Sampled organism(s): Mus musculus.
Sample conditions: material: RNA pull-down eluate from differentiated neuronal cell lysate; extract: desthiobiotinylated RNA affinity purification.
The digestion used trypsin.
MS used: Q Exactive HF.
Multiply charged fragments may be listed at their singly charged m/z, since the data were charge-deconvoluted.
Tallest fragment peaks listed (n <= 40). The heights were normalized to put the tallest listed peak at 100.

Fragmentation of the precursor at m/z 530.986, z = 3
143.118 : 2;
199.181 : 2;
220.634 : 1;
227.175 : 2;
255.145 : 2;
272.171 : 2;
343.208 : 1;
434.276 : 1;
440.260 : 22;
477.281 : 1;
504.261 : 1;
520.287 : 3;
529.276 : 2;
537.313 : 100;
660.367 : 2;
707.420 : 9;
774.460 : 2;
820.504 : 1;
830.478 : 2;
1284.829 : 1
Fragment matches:
  199.181 a(2)
  227.175 b(2)
Proposed peptide: ILVAILGIHSGEGRR, about even, 60%
Neutral mass: 1589.936 Da